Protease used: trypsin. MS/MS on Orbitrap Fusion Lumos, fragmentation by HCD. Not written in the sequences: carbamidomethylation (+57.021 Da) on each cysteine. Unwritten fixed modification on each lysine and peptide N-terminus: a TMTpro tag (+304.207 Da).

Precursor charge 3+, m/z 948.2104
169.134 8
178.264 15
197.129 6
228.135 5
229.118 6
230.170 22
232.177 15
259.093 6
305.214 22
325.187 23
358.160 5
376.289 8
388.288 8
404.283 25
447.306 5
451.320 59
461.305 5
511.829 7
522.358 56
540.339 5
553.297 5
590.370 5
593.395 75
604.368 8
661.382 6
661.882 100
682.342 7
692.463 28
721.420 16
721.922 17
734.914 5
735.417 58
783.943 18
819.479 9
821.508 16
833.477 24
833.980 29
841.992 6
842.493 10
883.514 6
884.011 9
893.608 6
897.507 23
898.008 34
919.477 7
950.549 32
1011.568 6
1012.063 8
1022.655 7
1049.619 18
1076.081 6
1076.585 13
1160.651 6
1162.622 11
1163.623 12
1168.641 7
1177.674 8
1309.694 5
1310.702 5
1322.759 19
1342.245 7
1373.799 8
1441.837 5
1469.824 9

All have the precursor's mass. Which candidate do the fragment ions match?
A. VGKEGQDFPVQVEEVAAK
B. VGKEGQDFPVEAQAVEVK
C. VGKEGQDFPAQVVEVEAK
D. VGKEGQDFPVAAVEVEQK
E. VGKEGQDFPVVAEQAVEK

A, namely VGKEGQDFPVQVEEVAAK. Number of matched b and y ions: 26 for A, 18 for B, 16 for C, 17 for D and 17 for E.

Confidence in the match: firm, 99%
Fragment matches:
| m/z | ion |
|---|---|
| 661.882 | b7(2+) |
| 593.395 | y3 |
| 451.320 | y1 |
| 735.417 | b8(2+) |
| 522.358 | y2 |
| 898.008 | b11(2+) M+1 |
| 950.549 | y6 |
| 833.980 | b10(2+) M+1 |
| 692.463 | y4 |
| 404.283 | b1 |
| 833.477 | b10(2+) |
| 897.507 | b11(2+) |
| 325.187 | int(PVQ) |
| 305.214 | whole tag |
| 1322.759 | b7 |
| 1049.619 | y7 |
| 783.943 | b9(2+) |
| 821.508 | y5 |
| 1076.585 | b14(2+) M+1 |
| 1469.824 | b8 |
| 169.134 | int(PV-28) |
| 376.289 | a1 |
| 1373.799 | y10 |
| 604.368 | b6(2+) |
| 1177.674 | y8 |
| 1012.063 | b13(2+) M+1 |
| 511.829 | b4(2+) |
| 682.342 | int(PVQVEE) |
| 1022.655 | b4 |
| 1160.651 | y8-17 |
| 1076.081 | b14(2+) |
| 259.093 | int(EE) |
| 229.118 | int(VE) |
| 197.129 | int(PV) |
| 893.608 | b3 |
| 1011.568 | b13(2+) |
| 553.297 | int(PVQVE) |
| 358.160 | int(VEE) |
| 228.135 | int(VQ) |
| 447.306 | b3(2+) |
| 461.305 | b2 |
| 540.339 | b5(2+) |
| 1441.837 | a8 |